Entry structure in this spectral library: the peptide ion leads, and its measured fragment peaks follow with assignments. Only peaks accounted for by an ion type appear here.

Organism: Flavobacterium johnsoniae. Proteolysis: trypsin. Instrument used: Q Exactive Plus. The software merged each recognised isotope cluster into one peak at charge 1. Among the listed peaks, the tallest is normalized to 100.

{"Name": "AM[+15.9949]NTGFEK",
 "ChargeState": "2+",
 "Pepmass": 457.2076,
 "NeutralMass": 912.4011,
 "ions": [
  {"mz": 74.061, "intensity": 11.8, "label": "Imm-T"},
  {"mz": 84.045, "intensity": 26.1, "label": "Imm-E-H2O"},
  {"mz": 84.081, "intensity": 46.5, "label": "Imm-K-NH3"},
  {"mz": 87.056, "intensity": 20.5, "label": "Imm-N"},
  {"mz": 102.055, "intensity": 12.8, "label": "Imm-E"},
  {"mz": 129.102, "intensity": 59.5, "label": "y1-H2O"},
  {"mz": 130.087, "intensity": 29.5, "label": "y1-NH3"},
  {"mz": 147.113, "intensity": 60.1, "label": "y1"},
  {"mz": 155.082, "intensity": 36.0, "label": "b2-CH4SO"},
  {"mz": 219.079, "intensity": 41.7, "label": "b2"},
  {"mz": 258.145, "intensity": 12.9, "label": "y2-H2O"},
  {"mz": 276.155, "intensity": 25.4, "label": "y2"},
  {"mz": 413.176, "intensity": 13.4, "label": "y7-NH3^2"},
  {"mz": 480.245, "intensity": 35.0, "label": "y4"},
  {"mz": 581.294, "intensity": 31.1, "label": "y5"},
  {"mz": 678.315, "intensity": 17.2, "label": "y6-NH3"},
  {"mz": 695.333, "intensity": 100.0, "label": "y6"}
]}
Probability: 0.99